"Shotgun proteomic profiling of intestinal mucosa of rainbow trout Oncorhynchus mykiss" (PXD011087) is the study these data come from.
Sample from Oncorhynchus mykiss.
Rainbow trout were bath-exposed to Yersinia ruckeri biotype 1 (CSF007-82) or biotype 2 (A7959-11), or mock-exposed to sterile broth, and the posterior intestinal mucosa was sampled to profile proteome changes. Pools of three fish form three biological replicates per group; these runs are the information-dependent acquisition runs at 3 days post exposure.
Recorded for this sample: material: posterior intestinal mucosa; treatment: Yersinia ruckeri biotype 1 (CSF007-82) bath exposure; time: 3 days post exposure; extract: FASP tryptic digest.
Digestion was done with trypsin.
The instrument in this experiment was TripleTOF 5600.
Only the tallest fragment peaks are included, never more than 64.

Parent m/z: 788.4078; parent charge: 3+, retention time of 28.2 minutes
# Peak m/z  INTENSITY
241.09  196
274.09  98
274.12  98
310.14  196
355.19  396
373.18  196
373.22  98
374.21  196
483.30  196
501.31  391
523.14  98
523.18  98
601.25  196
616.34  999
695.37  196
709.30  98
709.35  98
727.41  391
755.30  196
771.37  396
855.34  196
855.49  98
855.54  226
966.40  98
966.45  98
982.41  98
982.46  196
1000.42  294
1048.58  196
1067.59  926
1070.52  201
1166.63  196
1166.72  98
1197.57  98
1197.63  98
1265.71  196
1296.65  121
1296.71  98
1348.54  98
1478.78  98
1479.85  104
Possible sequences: {"NTKGPEEEGGVVVPDKPEKPEK": "90%"}
Modifications: none | Chemical formula: C102H167N27O37 | Calculated mass: 2362.2016 Da | Mass error: -0.0 ppm | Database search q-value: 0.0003 | Precursor neutral mass: 2362.202 Da
Annotation: y9 = 1067.59 | y4 = 501.31 | y6 = 727.41 | y4-H2O = 483.30 | internal PDKPEK = 695.37 | y10 = 1166.63 | y11 = 1265.71 | b13 = 1296.65 | y7 = 855.49 | b10-NH3 = 982.41 | b12 = 1197.57